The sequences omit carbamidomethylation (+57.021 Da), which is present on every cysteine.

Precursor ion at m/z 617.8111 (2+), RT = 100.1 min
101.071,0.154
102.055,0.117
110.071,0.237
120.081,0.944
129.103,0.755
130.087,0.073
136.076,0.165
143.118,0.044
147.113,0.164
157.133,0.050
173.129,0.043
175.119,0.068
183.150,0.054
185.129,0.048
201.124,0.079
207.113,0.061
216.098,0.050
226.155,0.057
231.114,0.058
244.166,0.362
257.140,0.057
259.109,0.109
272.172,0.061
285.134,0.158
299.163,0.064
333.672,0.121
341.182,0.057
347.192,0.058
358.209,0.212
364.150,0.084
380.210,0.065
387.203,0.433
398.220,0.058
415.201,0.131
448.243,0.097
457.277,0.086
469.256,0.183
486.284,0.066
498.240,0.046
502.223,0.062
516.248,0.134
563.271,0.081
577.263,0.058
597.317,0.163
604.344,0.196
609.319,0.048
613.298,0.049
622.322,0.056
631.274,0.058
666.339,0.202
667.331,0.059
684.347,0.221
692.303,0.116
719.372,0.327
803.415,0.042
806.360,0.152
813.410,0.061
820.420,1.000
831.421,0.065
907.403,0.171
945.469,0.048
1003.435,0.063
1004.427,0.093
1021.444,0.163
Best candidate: (pyro)-QFGVTDFVNPK
Posterior probability: 0.99
Mods: cyclisation to pyroglutamate on the N-terminus; Intensity explained: 59%
Interpreted peaks: y1 +K (147.113), y2 +P (244.166), y3 +N (358.209), y4 +V (457.277), y5 +F (604.344), y6 +D (719.372), y7 +T (820.420), b2 +(pyro)-QF (259.109), b4 +GV (415.201), b5 +T (516.248), b6 +D (631.274), y1-H2O (129.103), y1-NH3 (130.087), y2-H2O (226.155), y3-NH3 (341.182), b5-H2O (498.240), a2 (231.114), a4 (387.203), VT-CO internal (173.129), VT internal (201.124), TDF internal (364.150), imm(Q) (101.071), imm(F) (120.081)
Probable second peptide in the scan: HFLAQSFNTNEDTAEK, charge 3, m/z 617.96; its peaks: b2 (285.134), y3 (347.192), b3 (398.220), y4 (448.243), b4 (469.256), y5 (563.271), b5 (597.317), b6 (684.347), b7 (831.421), y8 (907.403), y9 (1021.444)

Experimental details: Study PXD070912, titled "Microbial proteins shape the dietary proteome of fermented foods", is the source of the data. Sample details: material: tempeh; extract: SDS lysate, S-Trap tryptic peptides. Protease used: trypsin. Fragmentation: HCD; instrument: Orbitrap Exploris 480.